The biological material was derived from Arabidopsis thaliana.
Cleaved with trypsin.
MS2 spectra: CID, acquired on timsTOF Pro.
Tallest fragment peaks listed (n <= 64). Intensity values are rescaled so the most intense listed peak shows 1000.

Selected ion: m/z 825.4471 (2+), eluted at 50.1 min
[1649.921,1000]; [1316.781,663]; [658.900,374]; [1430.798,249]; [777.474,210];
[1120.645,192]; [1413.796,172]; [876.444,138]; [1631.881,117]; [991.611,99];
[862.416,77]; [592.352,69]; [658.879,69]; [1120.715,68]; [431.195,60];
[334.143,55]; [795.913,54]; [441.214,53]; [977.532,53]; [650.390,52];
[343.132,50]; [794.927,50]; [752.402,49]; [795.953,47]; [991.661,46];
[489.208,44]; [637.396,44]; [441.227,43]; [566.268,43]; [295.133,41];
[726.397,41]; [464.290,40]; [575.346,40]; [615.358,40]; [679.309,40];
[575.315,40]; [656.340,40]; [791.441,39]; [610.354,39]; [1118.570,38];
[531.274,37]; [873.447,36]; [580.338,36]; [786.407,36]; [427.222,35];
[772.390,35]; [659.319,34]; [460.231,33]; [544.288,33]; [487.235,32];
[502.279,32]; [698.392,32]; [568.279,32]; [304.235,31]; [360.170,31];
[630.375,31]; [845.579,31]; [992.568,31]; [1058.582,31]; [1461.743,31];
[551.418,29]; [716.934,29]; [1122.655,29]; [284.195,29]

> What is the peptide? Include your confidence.
1) AFDPVETIK(cam)QGFIK (fairly high, 90%)

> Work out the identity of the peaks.
334.143: b3, 427.222: internal-PVET, 431.195: b4, 464.290: y4, 575.315: y5-NH3, 592.352: y5, 610.354: y10^2, 658.879: y11^2, 659.319: b6, 752.402: b13^2, 777.474: y6, 873.447: b8, 991.611: y8, 1058.582: b9, 1120.645: y9, 1316.781: y11, 1413.796: y12-H2O

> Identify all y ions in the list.
y4, y5, y6, y8, y9, y10 and y11.

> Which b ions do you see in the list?
b3, b4, b6, b8, b9 and b13.

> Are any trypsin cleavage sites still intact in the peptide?
The peptide contains none.

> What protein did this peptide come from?
Beta carbonic anhydrase 1, chloroplastic (BCA1, P27140), residues 125 to 138 (not unique: other genes encoding it, 2).